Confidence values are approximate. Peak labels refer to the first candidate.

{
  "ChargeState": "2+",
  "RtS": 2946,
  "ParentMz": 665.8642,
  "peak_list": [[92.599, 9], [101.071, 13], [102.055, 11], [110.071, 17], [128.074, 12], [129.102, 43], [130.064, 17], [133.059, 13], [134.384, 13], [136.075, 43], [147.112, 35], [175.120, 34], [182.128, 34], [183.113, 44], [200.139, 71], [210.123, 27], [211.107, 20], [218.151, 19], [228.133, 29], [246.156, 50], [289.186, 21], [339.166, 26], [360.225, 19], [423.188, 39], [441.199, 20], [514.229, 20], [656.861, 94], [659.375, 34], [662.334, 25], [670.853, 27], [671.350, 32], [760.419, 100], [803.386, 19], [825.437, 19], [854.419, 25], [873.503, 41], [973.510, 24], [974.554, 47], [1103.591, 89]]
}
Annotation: 147.112 = y1, 218.151 = y2, 289.186 = y3, 360.225 = y4, 659.375 = y7, 760.419 = y8, 873.503 = y9, 974.554 = y10, 1103.591 = y11, 228.133 = b2, 129.102 = y1-H2O, 210.123 = b2-H2O, 211.107 = b2-NH3, 339.166 = b3-H2O, 441.199 = b4-NH3, 854.419 = b8-H2O, 101.071 = a1, 200.139 = a2, 656.861 = precursor-H2O²⁺, 102.055 = immonium E
Shortlist:
* QVETLTAEVAAAK: 0.99
Mods: none
Chemical formula: C57H99N15O21
Calculated mass: 1329.7140 Da
Explained intensity: 62%
Bond coverage: 9 of 12
Protein match: Myosin heavy chain, putative (TGME49_316530, A0A125YNG5)
Protein's organism: Toxoplasma gondii
Observed mass: 1329.714 Da

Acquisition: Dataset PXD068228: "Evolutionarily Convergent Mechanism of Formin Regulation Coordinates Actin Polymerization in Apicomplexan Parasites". The sample is from Toxoplasma gondii ME49. Sample details: strain: ME49; extract: in-gel tryptic digest. Cleavage enzyme: trypsin. What were the spectra measured on? Orbitrap Eclipse.